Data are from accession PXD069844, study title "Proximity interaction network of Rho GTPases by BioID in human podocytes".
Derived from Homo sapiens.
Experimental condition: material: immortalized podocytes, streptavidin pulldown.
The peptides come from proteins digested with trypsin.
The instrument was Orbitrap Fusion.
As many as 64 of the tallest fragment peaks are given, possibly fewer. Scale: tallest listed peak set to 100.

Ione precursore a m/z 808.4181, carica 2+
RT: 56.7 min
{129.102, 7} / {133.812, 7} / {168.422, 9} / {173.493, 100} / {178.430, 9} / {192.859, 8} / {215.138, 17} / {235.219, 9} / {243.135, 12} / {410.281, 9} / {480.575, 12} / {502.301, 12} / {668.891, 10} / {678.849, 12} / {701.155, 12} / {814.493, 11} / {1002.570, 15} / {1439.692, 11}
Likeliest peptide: LEQDQTSAQLQVQK
ID confidence: fairly confident
PTMs: none | Calculated monoisotopic mass: 1614.8213 Da | Intensity explained: 30% | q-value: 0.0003 | Taxon: Homo sapiens
Peak labels:
mz,ion
129.102,y1-H2O
215.138,a2
243.135,b2
502.301,y4
678.849,y12-NH3²⁺
814.493,y7
1002.570,y9